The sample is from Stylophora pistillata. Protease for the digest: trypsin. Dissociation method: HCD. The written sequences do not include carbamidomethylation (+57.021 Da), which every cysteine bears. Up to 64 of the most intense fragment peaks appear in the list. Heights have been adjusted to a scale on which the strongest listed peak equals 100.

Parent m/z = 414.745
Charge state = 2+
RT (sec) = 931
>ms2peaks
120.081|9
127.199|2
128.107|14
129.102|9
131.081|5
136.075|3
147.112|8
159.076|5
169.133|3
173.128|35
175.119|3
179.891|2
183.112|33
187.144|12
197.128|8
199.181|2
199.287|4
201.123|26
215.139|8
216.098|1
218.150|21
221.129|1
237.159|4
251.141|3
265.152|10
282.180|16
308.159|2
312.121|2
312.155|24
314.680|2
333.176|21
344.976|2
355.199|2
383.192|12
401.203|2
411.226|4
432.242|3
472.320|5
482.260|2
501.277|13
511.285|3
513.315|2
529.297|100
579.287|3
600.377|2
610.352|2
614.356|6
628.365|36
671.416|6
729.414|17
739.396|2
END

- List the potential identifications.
  VTVPVDAK
Assignment confidence: 0.99

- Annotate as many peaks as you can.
  y1 (147.112), y2 (218.150), y3 (333.176), y4 (432.242), y5 (529.297), y5(2+) (265.152), y6 (628.365), y7 (729.414), b2 (201.123), y1-H2O (129.102), y5-H2O (511.285), y6-H2O (610.352), b2-H2O (183.112), b3-H2O (282.180), a2 (173.128), internal-VP-CO (169.133), internal-VP (197.128), internal-PVD (312.155), internal-PVDA (383.192), internal-VPVD (411.226)

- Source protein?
  Protein FAM172A (fam172a, A0A2B4RGB0), residues 128 to 135.

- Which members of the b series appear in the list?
  b2.

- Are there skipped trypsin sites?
  No site was missed.